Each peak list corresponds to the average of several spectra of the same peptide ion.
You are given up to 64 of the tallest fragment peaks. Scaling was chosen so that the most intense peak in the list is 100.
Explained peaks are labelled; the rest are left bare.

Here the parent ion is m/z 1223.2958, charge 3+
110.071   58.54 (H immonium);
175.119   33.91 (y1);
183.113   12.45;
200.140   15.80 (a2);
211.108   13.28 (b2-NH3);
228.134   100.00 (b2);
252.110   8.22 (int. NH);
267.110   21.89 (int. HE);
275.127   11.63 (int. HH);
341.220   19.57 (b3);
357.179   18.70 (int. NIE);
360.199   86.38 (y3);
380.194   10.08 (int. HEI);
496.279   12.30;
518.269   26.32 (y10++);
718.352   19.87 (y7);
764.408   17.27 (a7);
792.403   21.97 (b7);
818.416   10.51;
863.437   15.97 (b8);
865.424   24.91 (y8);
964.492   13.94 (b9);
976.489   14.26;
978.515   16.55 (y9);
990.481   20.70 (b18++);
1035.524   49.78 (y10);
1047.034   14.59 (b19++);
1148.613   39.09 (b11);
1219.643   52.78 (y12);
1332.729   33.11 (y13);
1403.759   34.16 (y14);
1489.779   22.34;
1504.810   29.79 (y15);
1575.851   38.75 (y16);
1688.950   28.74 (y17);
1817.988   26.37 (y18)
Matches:
1) LNIEANHATLAGHSFHHEIATAIALGLFGSVDANR | 99%
Modified residues: none; Molecular formula: C162H251N49O49; Bonds covered: 19 of 34; Order not shown by the fragments: L1-N2, E4-H7, L10-A11, G12-H17, A24-L25, G29-D32, A33-N34

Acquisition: Taxonomy: Escherichia coli. Fragmentation technique: HCD.